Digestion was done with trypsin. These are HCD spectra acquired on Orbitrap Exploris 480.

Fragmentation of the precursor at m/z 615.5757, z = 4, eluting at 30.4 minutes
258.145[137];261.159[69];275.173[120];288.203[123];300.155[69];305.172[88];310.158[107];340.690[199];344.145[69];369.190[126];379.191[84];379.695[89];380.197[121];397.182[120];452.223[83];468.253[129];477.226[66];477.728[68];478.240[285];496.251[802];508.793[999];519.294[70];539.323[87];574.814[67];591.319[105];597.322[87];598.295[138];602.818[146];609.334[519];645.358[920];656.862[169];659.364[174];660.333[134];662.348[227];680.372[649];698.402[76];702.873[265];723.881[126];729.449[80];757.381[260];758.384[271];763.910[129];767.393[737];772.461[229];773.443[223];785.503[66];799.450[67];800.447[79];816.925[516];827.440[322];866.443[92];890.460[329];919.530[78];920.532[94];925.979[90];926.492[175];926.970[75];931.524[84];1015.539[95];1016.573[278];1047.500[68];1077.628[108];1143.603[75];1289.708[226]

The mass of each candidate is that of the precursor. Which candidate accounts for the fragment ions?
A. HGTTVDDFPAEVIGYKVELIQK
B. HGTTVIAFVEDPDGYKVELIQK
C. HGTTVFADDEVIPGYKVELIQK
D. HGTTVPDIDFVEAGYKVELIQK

Answer: B
Per candidate, the matched b and y ions number 6 for A, 18 for B, 6 for C and 6 for D.

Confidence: almost certain
Labelled peaks: 645.358 -> y11(2+); 496.251 -> b5; 767.393 -> y13(2+); 680.372 -> b7; 609.334 -> b6; 816.925 -> y14(2+); 890.460 -> y15(2+); 827.440 -> b8; 478.240 -> b5-18; 758.384 -> y13-18(2+); 702.873 -> y12(2+); 1289.708 -> y11; 340.690 -> b7(2+); 258.145 -> y2-17; 660.333 -> internal PDGYKV; 468.253 -> a5; 369.190 -> a4; 275.173 -> y2; 397.182 -> b4; 1077.628 -> y9; 591.319 -> b6-18; 925.979 -> y16(2+); 305.172 -> b6(2+); 539.323 -> y9(2+); 729.449 -> y6; 344.145 -> internal VED; 799.450 -> a8